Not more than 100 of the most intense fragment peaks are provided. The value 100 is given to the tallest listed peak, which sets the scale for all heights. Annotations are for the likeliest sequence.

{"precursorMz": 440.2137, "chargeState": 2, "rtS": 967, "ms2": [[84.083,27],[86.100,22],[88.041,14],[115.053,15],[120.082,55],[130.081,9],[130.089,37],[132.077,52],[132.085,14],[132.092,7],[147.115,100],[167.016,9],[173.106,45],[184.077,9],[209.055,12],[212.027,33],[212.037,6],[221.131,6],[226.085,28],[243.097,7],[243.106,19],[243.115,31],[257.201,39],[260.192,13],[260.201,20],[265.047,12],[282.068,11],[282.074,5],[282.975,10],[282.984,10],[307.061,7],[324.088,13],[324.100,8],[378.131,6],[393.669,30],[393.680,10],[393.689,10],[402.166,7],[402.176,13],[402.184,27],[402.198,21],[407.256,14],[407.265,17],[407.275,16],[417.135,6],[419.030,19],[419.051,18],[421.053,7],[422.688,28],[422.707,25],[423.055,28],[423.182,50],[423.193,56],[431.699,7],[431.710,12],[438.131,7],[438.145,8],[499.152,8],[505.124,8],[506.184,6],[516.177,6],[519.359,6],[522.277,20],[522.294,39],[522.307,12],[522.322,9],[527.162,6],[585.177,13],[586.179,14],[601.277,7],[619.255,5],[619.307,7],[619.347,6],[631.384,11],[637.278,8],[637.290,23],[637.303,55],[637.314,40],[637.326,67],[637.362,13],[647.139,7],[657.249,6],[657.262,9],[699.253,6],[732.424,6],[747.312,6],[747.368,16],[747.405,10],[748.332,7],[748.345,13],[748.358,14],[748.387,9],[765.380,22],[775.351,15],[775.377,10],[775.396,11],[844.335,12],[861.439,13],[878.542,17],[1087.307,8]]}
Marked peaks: y1+ 147.115; y2+ 260.201; y3+ 407.265; y4+ 522.294; y5+ 637.314; y6+ 765.380; b2+ 243.106; y5-H2O+ 619.307; y6-H2O+ 747.368; y6-NH3+ 748.345; b2-NH3+ 226.085; prec-NH3++ 431.699; int(DDF) 378.131; imm D 88.041; imm F 120.082
Candidates, best first:
1. NQDDFLK, probability 99%
Modifications: none; Monoisotopic mass: 878.4134 Da; Explained intensity: 23%; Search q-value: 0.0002; Order taken from the database: none

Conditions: Sample source (organism): Streptomyces globisporus. Experimental condition: material: mycelium; setting: rhizosphere isolate of wild medicinal plants; medium: ISP-4 broth; time: 3 days growth; extract: intracellular proteins, tryptic digest. Enzyme: trypsin. For these measurements the instrument was TripleTOF 5600.